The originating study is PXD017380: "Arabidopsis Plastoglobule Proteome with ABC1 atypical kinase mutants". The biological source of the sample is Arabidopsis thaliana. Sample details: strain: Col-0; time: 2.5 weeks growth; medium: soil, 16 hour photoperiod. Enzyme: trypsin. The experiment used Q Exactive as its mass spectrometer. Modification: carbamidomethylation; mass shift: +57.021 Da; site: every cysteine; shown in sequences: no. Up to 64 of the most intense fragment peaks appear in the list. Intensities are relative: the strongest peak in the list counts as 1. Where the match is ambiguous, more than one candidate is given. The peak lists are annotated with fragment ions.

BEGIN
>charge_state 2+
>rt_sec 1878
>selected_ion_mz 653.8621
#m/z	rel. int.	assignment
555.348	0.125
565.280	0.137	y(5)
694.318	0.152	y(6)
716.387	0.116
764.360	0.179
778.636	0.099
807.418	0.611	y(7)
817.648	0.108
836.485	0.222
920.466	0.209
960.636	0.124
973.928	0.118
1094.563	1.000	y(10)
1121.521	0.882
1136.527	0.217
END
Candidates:
- LVSSIIETSTEK [90%]
Theoretical neutral mass: 1305.7028 Da
Precursor mass error: +5.3 ppm
Matched intensity: 44%
Bond coverage: 4 of 11
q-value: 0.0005
Measured neutral mass: 1305.710 Da
Order not fixed by the main ion series: L1-V2, S3-I5, T8-K12